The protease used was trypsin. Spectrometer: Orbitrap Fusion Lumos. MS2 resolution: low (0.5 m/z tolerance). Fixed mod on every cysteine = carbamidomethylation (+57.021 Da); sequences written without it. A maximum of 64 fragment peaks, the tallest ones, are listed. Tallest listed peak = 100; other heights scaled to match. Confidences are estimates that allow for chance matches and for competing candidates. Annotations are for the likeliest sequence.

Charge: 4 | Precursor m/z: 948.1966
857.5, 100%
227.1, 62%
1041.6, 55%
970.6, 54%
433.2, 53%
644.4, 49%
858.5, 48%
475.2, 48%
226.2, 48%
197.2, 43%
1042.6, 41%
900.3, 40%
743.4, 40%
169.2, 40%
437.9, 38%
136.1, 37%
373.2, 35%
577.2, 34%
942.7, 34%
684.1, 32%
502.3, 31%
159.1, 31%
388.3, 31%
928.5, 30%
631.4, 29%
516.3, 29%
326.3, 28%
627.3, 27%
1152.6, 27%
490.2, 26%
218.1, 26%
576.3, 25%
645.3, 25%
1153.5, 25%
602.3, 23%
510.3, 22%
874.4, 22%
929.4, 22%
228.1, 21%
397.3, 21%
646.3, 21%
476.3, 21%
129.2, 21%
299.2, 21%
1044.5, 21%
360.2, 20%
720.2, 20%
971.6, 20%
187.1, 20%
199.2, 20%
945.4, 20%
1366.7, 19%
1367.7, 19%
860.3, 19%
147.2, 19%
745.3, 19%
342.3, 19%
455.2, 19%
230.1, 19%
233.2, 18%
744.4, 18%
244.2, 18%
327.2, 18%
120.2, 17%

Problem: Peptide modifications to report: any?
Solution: No, nothing to report.

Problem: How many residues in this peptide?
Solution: Residues: 35.

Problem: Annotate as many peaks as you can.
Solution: 120.2 = imm(F); 129.2 = y1-H2O; 136.1 = imm(Y); 147.2 = y1; 218.1 = y2; 230.1 = b2; 299.2 = a3; 388.3 = y4; 455.2 = b4; 516.3 = y5; 602.3 = b5; 627.3 = y6-NH3; 644.4 = y6; 645.3 = y6 13C; 684.1 = y13^2; 743.4 = y7; 744.4 = y7 13C; 857.5 = y8; 858.5 = y8 13C; 860.3 = b7; 900.3 = y17^2; 928.5 = y18^2; 970.6 = y9; 971.6 = y9 13C; 1041.6 = y10; 1042.6 = y10 13C; 1366.7 = y13; 1367.7 = y13 13C

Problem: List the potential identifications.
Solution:
  DNPQFEENEAVPVYNTSGPYGDPEVAINVQQGLAK (very likely, 90%)